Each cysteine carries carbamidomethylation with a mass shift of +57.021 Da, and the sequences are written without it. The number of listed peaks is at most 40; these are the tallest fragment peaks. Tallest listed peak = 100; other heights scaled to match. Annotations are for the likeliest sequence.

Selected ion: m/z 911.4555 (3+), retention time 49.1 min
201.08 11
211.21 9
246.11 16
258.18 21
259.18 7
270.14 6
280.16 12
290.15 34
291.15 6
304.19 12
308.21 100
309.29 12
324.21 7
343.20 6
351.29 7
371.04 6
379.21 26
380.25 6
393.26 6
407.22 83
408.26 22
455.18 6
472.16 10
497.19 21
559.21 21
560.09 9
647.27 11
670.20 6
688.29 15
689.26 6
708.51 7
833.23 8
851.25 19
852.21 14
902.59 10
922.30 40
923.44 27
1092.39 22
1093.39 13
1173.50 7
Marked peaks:
y8 922.30
y8 M+1 923.44
y10 1092.39
y5 559.21
b3 258.18
y7 851.25
y2 246.11
y6 688.29
y10 M+1 1093.39
y5²⁺ 280.16
b2 201.08
y4 472.16
y5 M+1 560.09
y7-H2O 833.23
y4-NH3 455.18
y6 M+1 689.26
a4 343.20
y6-H2O 670.20
b4 371.04
Candidate sequences:
#1 SIGLGAMNLHGYLAQNGIAYESPEAR, 0.90
Modifications: none; Theoretical neutral mass: 2731.3388 Da; Explained intensity: 40%; Backbone bonds with an ion: 10 of 25; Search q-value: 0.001; Protein match: Ribonucleoside-diphosphate reductase subunit alpha (nrdE, P50620); Protein's organism: Bacillus subtilis

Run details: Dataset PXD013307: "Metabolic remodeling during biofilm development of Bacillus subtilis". Species: Bacillus subtilis subsp. subtilis NCIB 3610 = ATCC 6051 = DSM 10. Sample details: strain: NCIB 3610; material: pellicle biofilm cells; time: 28 h. Digestion enzyme: trypsin. Precursor fragmentation: HCD. Low-resolution MS/MS; allow 0.5 m/z on fragment masses.